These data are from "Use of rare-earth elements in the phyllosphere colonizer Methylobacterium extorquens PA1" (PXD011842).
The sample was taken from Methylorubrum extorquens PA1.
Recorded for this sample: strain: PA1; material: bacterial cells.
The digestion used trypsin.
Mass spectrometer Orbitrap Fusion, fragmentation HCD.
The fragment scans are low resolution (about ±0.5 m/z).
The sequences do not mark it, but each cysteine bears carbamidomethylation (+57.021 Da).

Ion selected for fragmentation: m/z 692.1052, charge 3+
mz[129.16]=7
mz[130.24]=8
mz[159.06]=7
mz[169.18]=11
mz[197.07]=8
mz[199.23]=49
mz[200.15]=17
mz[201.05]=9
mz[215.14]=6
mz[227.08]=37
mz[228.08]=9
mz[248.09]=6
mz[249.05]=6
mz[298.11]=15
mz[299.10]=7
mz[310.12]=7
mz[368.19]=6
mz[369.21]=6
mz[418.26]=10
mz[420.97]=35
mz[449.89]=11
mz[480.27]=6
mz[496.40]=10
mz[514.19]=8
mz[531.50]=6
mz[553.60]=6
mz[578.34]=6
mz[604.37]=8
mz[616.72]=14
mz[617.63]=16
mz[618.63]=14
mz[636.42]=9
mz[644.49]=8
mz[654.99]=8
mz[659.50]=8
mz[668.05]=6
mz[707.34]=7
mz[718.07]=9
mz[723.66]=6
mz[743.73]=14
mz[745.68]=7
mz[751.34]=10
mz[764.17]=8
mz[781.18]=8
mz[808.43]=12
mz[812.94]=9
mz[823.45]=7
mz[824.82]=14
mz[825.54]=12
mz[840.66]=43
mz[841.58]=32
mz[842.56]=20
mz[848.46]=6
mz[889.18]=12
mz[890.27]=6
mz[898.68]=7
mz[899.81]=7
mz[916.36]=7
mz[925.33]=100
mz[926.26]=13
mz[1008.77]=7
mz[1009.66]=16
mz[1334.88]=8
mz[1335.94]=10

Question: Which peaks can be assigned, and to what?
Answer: y2 +TK at 248.09, y4 +GI at 418.26, y6 +LL at 644.49, y7 +V at 743.73, y8 +P at 840.66, y8^2 at 420.97, y13 at 1334.88, y13^2 at 668.05, y16^2 +GKK at 824.82, y17^2 +E at 889.18, y18^3 +A at 616.72, b2 +LL at 227.08, b3 +A at 298.11, b12^2 at 617.63, y1-18 at 129.16, y5-17 at 514.19, y8-17 at 823.45, a2 at 199.23

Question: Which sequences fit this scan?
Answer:
1) LLAEGKKPIQGVPVLLGITK (prob. 99%)

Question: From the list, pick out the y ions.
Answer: y2, y4, y6, y7, y8, y13, y16, y17 and y18.

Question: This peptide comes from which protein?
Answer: DNA-directed RNA polymerase subunit beta' (rpoC, A9W8N9), residues 1294 to 1313.

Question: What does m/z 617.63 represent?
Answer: Peak at m/z 617.63, assigned b12^2: the first 12 residues (LLAEGKKPIQGV), charge 2+.

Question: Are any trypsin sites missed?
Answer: n = 1; after K6.